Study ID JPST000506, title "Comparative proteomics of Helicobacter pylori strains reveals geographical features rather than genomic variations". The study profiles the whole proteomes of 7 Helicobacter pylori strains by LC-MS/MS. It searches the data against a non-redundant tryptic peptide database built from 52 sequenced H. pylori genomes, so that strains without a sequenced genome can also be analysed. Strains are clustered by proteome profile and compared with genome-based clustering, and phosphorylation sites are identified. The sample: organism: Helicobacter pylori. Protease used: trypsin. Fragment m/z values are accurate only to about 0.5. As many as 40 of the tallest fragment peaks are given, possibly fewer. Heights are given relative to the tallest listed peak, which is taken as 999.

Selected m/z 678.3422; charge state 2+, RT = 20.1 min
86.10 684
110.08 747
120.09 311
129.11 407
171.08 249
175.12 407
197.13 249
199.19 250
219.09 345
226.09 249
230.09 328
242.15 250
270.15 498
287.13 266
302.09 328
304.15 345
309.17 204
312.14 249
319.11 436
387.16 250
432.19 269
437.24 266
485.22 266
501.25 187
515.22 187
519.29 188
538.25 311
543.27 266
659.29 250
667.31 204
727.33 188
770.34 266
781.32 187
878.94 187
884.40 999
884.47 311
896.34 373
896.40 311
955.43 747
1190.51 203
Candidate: SSLIAPQTYYGR [strong, 90%]
Modifications: none | Molecular formula: C61H94N16O19 | Monoisotopic mass: 1354.6881 Da | Mass error: -13.5 ppm | Matched intensity: 31% | Measured neutral mass: 1354.670 Da
Annotation: 175.12 y1, 659.29 y5, 884.40 y7, 955.43 y8, 770.34 y6-NH3, 270.15 b3-H2O, 781.32 b8-NH3, 86.10 imm(L/I)